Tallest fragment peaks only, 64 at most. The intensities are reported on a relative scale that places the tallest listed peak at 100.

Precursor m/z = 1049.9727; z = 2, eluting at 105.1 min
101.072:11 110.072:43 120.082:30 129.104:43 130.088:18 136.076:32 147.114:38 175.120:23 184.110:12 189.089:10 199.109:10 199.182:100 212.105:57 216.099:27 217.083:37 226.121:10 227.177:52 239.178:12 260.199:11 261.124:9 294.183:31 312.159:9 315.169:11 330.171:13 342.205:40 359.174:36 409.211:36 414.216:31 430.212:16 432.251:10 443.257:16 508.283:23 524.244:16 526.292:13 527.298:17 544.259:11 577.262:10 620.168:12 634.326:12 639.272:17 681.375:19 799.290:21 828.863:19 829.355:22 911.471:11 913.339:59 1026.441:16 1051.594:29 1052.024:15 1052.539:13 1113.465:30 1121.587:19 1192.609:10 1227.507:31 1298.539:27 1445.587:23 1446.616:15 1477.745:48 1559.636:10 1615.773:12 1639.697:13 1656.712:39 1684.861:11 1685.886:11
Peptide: IIDTPNFANSINC[Carbamidomethyl]DDDFK, 99%
Elemental formula: C90H135N23O33S
Calculated mass: 2097.9313 Da
Precursor mass error: -0.2 ppm
Bond coverage: 16 of 17
Residues whose order the peaks leave open: none
Annotation: 120.082 imm(F); 129.104 y1-H2O; 130.088 y1-NH3; 147.114 y1; 184.110 int(PN-CO); 189.089 int(DT-CO); 199.109 int(TP); 199.182 a2; 212.105 int(PN); 217.083 int(DT); 227.177 b2; 294.183 y2; 312.159 int(IDT-H2O); 315.169 int(NSI); 330.171 int(IDT); 342.205 b3; 359.174 int(PNF); 409.211 y3; 430.212 int(PNFA); 443.257 b4; 524.244 y4; 544.259 int(PNFAN); 639.272 y5; 799.290 y6; 828.863 y14²⁺; 913.339 y7; 1026.441 y8; 1113.465 y9; 1227.507 y10; 1298.539 y11; 1445.587 y12; 1559.636 y13; 1639.697 y14-NH3; 1656.712 y14

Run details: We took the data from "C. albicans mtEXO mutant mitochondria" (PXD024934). The origin of the sample is Candida albicans. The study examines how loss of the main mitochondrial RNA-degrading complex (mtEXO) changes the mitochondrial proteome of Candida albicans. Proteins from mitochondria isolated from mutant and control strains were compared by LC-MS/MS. The sample: material: isolated mitochondria; extract: FASP trypsin digest. The sample was digested using trypsin. The mass spectrometer used was LTQ Orbitrap Elite, with HCD as the fragmentation method.